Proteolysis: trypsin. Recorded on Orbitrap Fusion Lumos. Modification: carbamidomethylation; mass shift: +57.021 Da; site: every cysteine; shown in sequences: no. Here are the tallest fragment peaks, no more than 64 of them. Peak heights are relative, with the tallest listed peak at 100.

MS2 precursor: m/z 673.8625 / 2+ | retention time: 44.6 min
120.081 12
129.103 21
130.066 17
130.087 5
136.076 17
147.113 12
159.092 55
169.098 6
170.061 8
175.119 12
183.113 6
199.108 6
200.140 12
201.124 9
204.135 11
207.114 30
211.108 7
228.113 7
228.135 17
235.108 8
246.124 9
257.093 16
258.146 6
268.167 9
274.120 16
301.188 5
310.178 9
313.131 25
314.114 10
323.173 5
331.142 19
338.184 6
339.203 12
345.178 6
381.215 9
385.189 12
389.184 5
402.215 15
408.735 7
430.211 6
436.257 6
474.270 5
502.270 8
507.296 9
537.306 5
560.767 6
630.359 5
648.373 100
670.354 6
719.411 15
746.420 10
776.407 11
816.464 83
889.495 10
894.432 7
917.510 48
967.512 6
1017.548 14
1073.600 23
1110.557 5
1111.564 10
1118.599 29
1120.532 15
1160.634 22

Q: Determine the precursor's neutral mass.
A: First m/z − 1.00728, then × 2: 1345.710 Da.

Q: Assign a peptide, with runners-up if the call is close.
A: WSGVTPAPGLAYK
Posterior probability: 0.99

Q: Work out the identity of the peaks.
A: y6 648.373 | y8 816.464 | imm. W 159.092 | y9 917.510 | AY-CO internal 207.114 | b3-H2O 313.131 | y11 1073.600 | y12 1160.634 | y1-H2O 129.103 | b3 331.142 | imm. Y 136.076 | b2 274.120 | a4 402.215 | y7 719.411 | y1 147.113 | APGL internal 339.203 | PGL internal 268.167 | PAPGLA internal 507.296 | y3 381.215 | VT internal 201.124 | y2 310.178 | a2 246.124 | PGLAY internal 502.270 | AY internal 235.108 | y8^2+ 408.735 | b4 430.211 | VT-H2O internal 183.113 | PA internal 169.098 | GVT internal 258.146 | TP internal 199.108 | PAPGL internal 436.257 | SGVT internal 345.178 | y1-NH3 130.087 | y11^2+ 537.306 | PAPG internal 323.173